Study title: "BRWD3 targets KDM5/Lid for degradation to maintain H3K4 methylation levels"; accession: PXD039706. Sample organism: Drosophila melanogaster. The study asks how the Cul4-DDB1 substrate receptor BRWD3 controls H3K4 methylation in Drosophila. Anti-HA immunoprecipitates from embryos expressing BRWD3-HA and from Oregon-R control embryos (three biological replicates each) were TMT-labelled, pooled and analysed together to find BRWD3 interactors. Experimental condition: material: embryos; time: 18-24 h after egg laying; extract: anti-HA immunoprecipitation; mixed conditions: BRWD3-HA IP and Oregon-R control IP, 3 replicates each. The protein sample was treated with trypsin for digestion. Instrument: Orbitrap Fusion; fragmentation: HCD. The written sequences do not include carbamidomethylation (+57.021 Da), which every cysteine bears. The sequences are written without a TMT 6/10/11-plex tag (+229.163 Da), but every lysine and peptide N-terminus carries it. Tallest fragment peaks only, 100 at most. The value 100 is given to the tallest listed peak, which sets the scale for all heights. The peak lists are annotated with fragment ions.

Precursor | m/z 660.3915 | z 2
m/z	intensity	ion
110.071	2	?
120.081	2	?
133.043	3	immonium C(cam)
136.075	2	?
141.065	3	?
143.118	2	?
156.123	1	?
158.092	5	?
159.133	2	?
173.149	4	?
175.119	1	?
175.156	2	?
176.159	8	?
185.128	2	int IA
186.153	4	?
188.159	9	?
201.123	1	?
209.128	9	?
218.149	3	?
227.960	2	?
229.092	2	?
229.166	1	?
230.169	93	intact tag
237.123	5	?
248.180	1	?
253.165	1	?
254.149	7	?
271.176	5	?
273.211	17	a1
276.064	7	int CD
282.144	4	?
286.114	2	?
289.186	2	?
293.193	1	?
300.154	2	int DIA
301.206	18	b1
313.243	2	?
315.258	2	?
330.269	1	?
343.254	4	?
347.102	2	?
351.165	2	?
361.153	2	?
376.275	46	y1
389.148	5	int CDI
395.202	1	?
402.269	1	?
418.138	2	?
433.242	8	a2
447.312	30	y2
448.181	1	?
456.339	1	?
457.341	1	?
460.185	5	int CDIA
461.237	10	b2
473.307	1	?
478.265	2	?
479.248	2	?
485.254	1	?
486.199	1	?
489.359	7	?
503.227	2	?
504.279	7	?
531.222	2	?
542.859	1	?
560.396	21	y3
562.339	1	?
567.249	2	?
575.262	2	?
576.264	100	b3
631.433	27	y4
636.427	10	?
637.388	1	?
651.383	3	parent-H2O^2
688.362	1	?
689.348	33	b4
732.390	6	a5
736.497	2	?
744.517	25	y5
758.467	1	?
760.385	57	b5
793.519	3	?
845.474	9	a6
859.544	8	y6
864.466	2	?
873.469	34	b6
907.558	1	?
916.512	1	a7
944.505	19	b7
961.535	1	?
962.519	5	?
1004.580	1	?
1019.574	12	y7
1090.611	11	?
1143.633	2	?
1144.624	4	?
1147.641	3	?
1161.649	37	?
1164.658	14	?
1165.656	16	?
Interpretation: ACDIALAK (confidence 99%)
Modifications: only the fixed ones; Chemical formula: C52[13C]8H104N12[15N]2O16S; Monoisotopic mass: 1318.7685 Da; Precursor error: -0.0 ppm; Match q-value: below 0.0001; Protein: Apolipophorins (apolpp, Q9V496); Species: Drosophila melanogaster; Residues the ladder does not order: none